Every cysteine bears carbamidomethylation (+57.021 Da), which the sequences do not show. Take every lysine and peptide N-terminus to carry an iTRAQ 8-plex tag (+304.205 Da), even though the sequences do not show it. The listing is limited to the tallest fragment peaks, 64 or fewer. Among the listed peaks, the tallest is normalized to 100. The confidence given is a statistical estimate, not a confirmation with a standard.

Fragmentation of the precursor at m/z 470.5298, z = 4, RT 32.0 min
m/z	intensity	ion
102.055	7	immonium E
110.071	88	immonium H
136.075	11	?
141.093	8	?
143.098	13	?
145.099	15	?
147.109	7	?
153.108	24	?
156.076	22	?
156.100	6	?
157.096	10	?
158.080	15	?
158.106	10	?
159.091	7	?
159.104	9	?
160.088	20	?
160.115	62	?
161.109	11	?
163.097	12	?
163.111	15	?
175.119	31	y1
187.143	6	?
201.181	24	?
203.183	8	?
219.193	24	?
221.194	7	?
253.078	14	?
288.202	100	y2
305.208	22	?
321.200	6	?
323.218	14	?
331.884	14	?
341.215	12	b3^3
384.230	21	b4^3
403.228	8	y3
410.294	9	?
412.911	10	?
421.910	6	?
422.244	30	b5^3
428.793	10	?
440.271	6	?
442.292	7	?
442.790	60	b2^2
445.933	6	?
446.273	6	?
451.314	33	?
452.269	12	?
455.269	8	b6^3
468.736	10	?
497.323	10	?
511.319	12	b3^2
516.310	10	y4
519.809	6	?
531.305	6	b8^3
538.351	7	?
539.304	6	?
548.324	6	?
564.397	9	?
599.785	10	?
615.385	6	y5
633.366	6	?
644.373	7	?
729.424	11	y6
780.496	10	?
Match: FKHENVIDIR [very strong, 99%]
Modifications: only the fixed ones | Matched intensity: 40% | Backbone bonds with an ion: 8 of 9 | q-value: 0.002 | Measured neutral mass: 1878.090 Da

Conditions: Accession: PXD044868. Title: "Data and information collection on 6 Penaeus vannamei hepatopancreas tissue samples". The material is from Penaeus vannamei. Sample conditions: material: hepatopancreas; treatment: white spot syndrome virus infection; time: 12 h post infection. Enzyme used for proteolysis: trypsin. Spectra from Q Exactive HF.